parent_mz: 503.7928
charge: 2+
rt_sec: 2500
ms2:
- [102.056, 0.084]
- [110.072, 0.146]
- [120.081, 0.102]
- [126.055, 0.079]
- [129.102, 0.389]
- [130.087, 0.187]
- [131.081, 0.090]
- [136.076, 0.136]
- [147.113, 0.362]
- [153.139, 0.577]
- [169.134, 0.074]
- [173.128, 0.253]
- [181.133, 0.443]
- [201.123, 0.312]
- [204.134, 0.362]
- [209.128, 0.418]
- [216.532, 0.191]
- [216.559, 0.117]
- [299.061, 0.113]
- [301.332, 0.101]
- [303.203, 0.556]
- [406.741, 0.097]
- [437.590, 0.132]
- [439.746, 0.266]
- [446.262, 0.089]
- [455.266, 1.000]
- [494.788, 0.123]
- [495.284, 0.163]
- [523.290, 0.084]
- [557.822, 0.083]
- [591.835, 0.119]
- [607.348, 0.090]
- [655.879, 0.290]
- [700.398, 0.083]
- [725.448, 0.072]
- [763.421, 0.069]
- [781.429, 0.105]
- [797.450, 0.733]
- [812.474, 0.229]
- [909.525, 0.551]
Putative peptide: PPSHRLTAK (99%)
Modifications: none; Chemical formula: C44H75N15O12; Calculated mass: 1005.5720 Da; Explained intensity: 39%; Backbone bonds with an ion: 4 of 8; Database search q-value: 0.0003; Protein's organism: Mus musculus; Observed mass: 1005.571 Da; Termini: one end was not made by the enzyme
Ions assigned: 110.07: imm. H; 129.10: y1-H2O; 130.09: y1-NH3; 147.11: y1; 201.12: y2-NH3; 406.74: y7 2+; 446.26: y8-H2O 2+; 455.27: y8 2+; 494.79: p-H2O 2+; 495.28: p-NH3 2+; 725.45: y6; 812.47: y7; 909.53: y8

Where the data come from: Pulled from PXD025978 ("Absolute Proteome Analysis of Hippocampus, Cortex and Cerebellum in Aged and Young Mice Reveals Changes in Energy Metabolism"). The sample derives from Mus musculus. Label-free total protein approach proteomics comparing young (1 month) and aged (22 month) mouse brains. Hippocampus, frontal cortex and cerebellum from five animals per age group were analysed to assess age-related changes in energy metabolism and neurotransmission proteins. Brain regions lysed in SDS; MED FASP digestion with LysC then trypsin without cysteine alkylation; LC-MS/MS on Q Exactive HF; MaxQuant analysis with total protein approach quantification. Conditions of this sample: strain: C57BL/10J; extract: SDS lysate, MED FASP LysC and trypsin digest. Cleaved with trypsin. Setup: Q Exactive HF, HCD.